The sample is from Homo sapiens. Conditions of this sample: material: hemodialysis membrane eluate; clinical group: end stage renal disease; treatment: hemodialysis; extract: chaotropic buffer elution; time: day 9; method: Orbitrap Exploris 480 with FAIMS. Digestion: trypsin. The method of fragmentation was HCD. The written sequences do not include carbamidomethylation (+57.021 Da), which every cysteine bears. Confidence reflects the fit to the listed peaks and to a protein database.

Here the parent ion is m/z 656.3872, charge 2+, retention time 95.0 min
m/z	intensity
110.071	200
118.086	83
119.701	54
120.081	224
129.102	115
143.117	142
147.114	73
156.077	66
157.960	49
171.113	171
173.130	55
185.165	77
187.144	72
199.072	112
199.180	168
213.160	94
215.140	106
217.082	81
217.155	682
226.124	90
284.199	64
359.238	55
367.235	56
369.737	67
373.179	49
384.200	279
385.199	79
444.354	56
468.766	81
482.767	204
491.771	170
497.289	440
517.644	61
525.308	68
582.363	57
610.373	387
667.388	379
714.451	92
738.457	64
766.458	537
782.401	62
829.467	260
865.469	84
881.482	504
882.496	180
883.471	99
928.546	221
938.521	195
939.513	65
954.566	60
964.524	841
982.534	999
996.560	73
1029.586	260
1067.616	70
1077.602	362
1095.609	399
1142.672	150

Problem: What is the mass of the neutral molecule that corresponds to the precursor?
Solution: 1310.760 Da, obtained as 2 × (m/z − 1.00728).

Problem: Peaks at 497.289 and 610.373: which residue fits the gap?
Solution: The gap comes to 113.084. The residue that fits is leucine or isoleucine (L/I), residue mass 113.084.

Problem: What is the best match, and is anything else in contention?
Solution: VFHLLGVDTLVV (99%)

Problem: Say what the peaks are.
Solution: 118.086 y1; 217.155 y2; 384.200 b3; 497.289 b4; 610.373 b5; 667.388 b6; 766.458 b7; 881.482 b8; 982.534 b9; 491.771 b9^2; 1095.609 b10; 964.524 b9-18; 482.767 b9-18^2; 1077.602 b10-18; 1067.616 a10; 143.117 internal LG-28; 171.113 internal LG; 185.165 internal LV-28; 187.144 internal TL-28; 199.072 internal DT-18; 213.160 internal LV; 215.140 internal TL; 217.082 internal DT; 110.071 Imm-H; 120.081 Imm-F

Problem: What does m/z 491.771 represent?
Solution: mz=491.771; ion=b9^2; description=the first 9 residues (VFHLLGVDT), charge 2+

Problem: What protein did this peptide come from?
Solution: Purine nucleoside phosphorylase (PNP, P00491), residues 102 to 113.

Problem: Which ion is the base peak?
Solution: The peak at m/z 982.534 is assigned to b9, which represents the first 9 residues (VFHLLGVDT), charge 1+.

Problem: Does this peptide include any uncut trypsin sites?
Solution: No missed cleavages.